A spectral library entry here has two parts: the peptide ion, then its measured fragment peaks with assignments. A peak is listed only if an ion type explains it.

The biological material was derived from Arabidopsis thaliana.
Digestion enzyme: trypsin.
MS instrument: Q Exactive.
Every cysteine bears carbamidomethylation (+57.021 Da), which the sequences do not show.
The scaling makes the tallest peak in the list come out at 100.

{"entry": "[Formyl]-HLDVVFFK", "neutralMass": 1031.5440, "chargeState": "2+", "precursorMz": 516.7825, "x": [394.17, 441.25, 465.24, 493.24, 507.78, 564.32, 574.30, 592.31, 639.39, 711.38, 721.37, 739.38, 754.41, 867.49], "abundance": [93, 46, 32, 100, 44, 18, 31, 72, 12, 12, 19, 18, 58, 34], "annotation": ["b3", "y3", "a4", "b4", "p-H2O++", "a5", "b5-H2O", "b5", "y5", "a6", "b6-H2O", "b6", "y6", "y7"]}
Probability correct: 0.90